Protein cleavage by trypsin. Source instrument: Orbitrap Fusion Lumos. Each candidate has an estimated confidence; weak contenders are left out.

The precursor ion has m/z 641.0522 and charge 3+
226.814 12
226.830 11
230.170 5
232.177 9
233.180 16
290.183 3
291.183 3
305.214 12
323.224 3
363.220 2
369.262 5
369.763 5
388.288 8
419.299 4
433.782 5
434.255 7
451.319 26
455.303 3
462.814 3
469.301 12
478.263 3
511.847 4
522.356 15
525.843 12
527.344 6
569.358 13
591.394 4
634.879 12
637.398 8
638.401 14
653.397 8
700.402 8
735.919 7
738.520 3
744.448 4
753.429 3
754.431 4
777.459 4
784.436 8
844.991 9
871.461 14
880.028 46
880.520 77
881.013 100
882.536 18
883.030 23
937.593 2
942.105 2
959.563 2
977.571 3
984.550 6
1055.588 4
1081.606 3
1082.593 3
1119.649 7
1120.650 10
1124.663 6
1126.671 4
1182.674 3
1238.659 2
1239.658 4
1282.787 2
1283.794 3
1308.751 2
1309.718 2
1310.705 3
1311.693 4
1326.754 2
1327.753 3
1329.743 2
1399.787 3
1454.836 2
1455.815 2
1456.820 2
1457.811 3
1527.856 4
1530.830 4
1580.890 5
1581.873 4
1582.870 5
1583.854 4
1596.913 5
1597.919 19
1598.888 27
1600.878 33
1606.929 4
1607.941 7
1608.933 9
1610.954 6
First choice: [TMTpro]-EK[TMTpro]ALSMMAK[TMTpro] - very strong
Modifications: a TMTpro tag on the N-terminus, a TMTpro tag on K2 and a TMTpro tag on K9
Molecular formula: C66[13C]21H152N14[15N]6O22S2
Theoretical neutral mass: 1920.1358 Da
Error: -0.5 ppm
Bonds covered: 8 of 8
Precursor neutral mass: 1920.135 Da
Annotated peaks: [(305.214, "intact tag"), (433.782, "b2++"), (434.255, "b1"), (451.319, "y1"), (469.301, "b3++"), (522.356, "y2"), (525.843, "b4++"), (569.358, "b5++"), (634.879, "b6++"), (653.397, "y3"), (700.402, "b7++"), (735.919, "b8++"), (744.448, "y8++"), (784.436, "y4"), (871.461, "y5"), (937.593, "b3"), (984.550, "y6"), (1055.588, "y7"), (1399.787, "b7")]